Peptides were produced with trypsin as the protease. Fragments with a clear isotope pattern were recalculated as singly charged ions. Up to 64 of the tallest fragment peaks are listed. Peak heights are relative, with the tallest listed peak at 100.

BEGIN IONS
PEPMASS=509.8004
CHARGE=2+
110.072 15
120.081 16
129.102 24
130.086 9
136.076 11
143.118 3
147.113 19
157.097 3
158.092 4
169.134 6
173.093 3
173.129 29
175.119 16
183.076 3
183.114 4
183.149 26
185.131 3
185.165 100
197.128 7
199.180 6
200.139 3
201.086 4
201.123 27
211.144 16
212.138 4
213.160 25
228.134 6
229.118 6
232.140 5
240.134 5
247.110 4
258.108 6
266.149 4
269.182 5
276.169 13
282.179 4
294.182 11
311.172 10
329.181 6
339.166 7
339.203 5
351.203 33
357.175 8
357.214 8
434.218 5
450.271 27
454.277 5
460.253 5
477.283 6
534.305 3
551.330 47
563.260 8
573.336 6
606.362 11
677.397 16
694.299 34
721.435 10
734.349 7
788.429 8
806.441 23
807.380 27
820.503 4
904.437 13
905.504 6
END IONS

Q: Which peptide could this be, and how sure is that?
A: LVEAGVVGFK
Reliability: 99%

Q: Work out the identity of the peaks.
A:
185.165 a2
351.203 y3
450.271 y4
213.160 b2
129.102 y1-H2O
806.441 y8
147.113 y1
120.081 immonium F
677.397 y7
276.169 y2-H2O
606.362 y6
294.182 y2
130.086 y1-NH3
788.429 y8-H2O
357.175 int(VEAG)
228.134 int(AGV)
905.504 y9
258.108 int(EAG)
339.203 y7++

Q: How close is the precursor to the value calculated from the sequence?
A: The calculated value is m/z 509.8002, and the resulting error is +0.4 ppm.

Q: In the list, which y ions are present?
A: y1, y2, y3, y4, y6, y7, y8 and y9.

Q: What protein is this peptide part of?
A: allantoinase (SFRICE_000110, A0A2H1VYM4, Spodoptera frugiperda), residues 149 to 158 (other genes whose proteins hold it: 1).

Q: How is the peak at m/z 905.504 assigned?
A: For m/z 905.504, the assignment is y9: the last 9 residues (VEAGVVGFK), charge 1+.